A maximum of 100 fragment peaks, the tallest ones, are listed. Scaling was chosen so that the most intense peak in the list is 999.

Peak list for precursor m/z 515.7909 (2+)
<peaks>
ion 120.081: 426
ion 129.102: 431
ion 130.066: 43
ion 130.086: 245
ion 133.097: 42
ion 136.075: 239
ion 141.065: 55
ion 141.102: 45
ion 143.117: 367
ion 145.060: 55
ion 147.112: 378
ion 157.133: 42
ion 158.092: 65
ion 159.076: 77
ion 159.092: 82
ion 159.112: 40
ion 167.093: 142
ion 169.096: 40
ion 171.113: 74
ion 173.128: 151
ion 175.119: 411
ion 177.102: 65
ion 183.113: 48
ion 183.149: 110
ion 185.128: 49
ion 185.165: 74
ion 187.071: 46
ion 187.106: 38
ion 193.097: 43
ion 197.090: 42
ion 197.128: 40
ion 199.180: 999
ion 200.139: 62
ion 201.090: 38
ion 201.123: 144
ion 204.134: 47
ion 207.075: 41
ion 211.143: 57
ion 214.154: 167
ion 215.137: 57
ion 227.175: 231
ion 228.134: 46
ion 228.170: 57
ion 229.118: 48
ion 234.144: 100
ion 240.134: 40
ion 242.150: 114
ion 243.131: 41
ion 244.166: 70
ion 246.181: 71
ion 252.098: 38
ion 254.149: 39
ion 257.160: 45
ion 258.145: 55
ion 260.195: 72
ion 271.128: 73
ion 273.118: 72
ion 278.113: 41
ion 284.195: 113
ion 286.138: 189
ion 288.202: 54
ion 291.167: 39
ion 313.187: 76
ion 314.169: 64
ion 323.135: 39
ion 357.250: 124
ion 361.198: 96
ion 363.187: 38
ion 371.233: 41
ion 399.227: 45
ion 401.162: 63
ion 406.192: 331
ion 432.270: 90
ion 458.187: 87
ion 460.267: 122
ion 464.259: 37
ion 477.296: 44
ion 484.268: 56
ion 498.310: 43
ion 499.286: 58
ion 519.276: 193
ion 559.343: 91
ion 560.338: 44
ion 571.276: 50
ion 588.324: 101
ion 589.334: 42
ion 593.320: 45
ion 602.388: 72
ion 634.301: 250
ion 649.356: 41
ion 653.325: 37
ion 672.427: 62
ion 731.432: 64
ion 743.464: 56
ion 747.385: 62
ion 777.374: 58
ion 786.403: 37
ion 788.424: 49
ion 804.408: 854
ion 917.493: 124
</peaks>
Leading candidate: IIGIDID(+57.02)SK
Match confidence: 75%
Also possible: anything else (prob. 25%)
Precursor neutral mass: 1029.567 Da
Annotation: y1 147.112; y2 234.144; y3 406.192; y4 519.276; y5 634.301; y6 747.385; y7 804.408; y8 917.493; b2 227.175; b3 284.195; y1-H2O 129.102; y1-NH3 130.086; y7-H2O 786.403; a2 199.180; GID internal 286.138; DID(+57.02) internal 401.162

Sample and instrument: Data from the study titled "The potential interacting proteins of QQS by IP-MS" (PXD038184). The sample analysed here came from Arabidopsis thaliana. Recorded for this sample: material: anthers; time: flower stage 12-15; extract: immunoprecipitate. Proteolysis: trypsin. Instrument: LTQ (fragmentation by HCD).